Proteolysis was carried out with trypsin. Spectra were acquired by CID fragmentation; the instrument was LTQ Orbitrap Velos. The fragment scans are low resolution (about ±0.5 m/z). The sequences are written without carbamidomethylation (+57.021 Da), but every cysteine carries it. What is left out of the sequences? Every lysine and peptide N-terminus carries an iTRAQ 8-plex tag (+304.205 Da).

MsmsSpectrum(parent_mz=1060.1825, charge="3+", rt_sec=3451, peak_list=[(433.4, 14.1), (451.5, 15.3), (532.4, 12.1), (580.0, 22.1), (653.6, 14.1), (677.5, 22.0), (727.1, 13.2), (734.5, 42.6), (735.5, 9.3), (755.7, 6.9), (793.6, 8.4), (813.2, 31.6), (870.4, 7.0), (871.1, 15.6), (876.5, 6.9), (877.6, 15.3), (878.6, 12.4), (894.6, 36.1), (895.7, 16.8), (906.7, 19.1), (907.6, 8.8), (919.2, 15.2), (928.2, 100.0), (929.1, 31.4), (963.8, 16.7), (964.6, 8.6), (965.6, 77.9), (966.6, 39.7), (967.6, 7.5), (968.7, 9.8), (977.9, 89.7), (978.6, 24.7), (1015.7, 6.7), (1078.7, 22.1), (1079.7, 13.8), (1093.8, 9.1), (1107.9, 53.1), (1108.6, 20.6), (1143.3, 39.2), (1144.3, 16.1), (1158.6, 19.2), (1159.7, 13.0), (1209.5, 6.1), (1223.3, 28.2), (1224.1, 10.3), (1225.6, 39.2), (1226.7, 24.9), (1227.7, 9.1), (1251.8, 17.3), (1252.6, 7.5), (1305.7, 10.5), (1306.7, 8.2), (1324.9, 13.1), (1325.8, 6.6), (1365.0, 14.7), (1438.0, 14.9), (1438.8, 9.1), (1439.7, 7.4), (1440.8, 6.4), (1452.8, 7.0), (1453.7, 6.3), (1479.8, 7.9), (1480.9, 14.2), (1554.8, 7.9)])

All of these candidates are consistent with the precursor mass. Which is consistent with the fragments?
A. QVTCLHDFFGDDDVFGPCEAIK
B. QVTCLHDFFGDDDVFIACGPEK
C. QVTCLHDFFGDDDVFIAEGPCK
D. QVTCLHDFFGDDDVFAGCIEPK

B fits best. Match counts for b and y ions: 23 for A, 30 for B, 26 for C and 24 for D.

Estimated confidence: very high
Explained peaks: y1 451.5, y3 677.5, y4 734.5, y5 894.6, y6 965.6, y7 1078.7, y8 1225.6, y9 1324.9, y11 1554.8, b2 532.4, b4 793.6, b5 906.7, b7 1158.6, b7^2 580.0, b8 1305.7, b8^2 653.6, b9 1452.8, b9^2 727.1, b10^2 755.7, b11^2 813.2, b12^2 870.4, b13^2 928.2, b14^2 977.9, b16^2 1107.9, b17^2 1143.3, b18^2 1223.3, b19^2 1251.8, y5-H2O 876.5, y5-NH3 877.6, b14-H2O^2 968.7, a6 1015.7, b1 or y1-H2O 433.4, b21^2 or y21-H2O^2 1365.0, y4 13C 735.5, y5 13C 895.7, b5 13C 907.6, y6 13C 966.6, y7 13C 1079.7, b7 13C 1159.7, y8 13C 1226.7, b8 13C 1306.7, y9 13C 1325.8, b9 13C 1453.7